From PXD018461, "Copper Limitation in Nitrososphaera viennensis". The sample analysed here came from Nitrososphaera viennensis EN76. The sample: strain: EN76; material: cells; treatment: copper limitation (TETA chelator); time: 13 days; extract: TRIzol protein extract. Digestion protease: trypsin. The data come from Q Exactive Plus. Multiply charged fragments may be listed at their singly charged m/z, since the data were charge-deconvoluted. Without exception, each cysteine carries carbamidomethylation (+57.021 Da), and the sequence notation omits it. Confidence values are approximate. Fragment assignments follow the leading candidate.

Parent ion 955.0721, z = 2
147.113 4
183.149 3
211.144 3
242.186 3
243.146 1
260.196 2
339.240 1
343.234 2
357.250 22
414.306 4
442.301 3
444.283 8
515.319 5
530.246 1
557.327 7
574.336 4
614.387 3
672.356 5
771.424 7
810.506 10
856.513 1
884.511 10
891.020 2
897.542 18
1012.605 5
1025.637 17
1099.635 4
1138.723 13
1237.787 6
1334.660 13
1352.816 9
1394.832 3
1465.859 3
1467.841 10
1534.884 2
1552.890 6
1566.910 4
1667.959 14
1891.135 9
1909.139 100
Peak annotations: 147.113 (y1) | 183.149 (internal PL-CO) | 211.144 (internal PL) | 242.186 (b2) | 260.196 (y2) | 339.240 (y3-H2O) | 343.234 (b3) | 357.250 (y3) | 414.306 (a4) | 442.301 (b4) | 444.283 (y4) | 515.319 (y5) | 557.327 (b5) | 614.387 (y6) | 672.356 (b6) | 771.424 (b7) | 810.506 (y8) | 856.513 (a8) | 884.511 (b8) | 891.020 (y17++) | 897.542 (y9) | 1012.605 (b9) | 1025.637 (y10) | 1099.635 (b10) | 1138.723 (y11) | 1237.787 (y12) | 1352.816 (y13) | 1394.832 (b13) | 1465.859 (b14) | 1467.841 (y14) | 1534.884 (b15-H2O) | 1552.890 (b15) | 1566.910 (y15) | 1667.959 (y16) | 1909.139 (precursor)
Ranked matches:
#1 KITVDDVLKSPVVASPLK, 99%
Mods: none
Formula: C87H153N21O26
Precursor error: +0.0 ppm
Explained intensity: 92%
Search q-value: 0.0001
Order not shown by the fragments: P11-V12